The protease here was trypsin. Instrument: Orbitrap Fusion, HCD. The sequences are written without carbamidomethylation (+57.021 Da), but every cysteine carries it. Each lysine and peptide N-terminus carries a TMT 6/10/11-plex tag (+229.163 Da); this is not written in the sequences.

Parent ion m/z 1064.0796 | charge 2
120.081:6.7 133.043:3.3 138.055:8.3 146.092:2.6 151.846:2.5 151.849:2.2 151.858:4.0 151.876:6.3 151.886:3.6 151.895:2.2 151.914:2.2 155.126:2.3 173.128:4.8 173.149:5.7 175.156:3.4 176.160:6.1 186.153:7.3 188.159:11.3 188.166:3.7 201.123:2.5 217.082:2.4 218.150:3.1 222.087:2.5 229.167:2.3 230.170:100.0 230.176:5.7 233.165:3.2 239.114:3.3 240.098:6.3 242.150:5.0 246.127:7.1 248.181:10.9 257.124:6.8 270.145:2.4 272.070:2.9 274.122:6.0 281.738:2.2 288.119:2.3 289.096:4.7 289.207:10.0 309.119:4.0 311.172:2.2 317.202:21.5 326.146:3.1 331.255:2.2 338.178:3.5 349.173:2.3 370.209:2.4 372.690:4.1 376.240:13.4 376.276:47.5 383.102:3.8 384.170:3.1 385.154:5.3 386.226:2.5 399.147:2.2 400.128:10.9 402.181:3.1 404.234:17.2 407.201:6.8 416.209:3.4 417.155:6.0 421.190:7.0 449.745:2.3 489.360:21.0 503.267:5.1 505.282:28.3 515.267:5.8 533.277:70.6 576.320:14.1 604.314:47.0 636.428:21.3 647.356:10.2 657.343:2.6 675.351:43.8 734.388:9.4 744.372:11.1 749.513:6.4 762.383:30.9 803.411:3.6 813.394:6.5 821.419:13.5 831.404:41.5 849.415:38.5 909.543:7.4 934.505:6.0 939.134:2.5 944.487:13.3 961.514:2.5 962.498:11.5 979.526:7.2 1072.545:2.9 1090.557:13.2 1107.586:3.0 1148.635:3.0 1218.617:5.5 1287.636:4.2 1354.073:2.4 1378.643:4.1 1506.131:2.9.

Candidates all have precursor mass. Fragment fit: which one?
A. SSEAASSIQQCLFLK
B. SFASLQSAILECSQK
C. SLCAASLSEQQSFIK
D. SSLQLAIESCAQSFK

A = SSEAASSIQQCLFLK.

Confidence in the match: confident, 99%
Annotation:
120.081 → imm. F
133.043 → imm. C(cam)
173.128 → internal SI-CO
201.123 → internal SI
217.082 → internal SE
230.170 → intact tag
242.150 → internal IQ
246.127 → internal CL-CO
257.124 → internal QQ
274.122 → internal CL
288.119 → internal SEA
289.096 → internal QC
289.207 → a1
317.202 → b1
370.209 → internal IQQ
376.240 → a2
376.276 → y1
386.226 → b2-H2O
402.181 → internal QCL
404.234 → b2
417.155 → internal QQC
421.190 → internal CLF
489.360 → y2
505.282 → a3
515.267 → b3-H2O
533.277 → b3
576.320 → a4
604.314 → b4
636.428 → y3
647.356 → a5
657.343 → b5-H2O
675.351 → b5
734.388 → a6
744.372 → b6-H2O
749.513 → y4
762.383 → b6
821.419 → a7
831.404 → b7-H2O
849.415 → b7
909.543 → y5
934.505 → a8
944.487 → b8-H2O
962.498 → b8
1072.545 → b9-H2O
1090.557 → b9
1148.635 → y7-NH3
1218.617 → b10
1378.643 → b11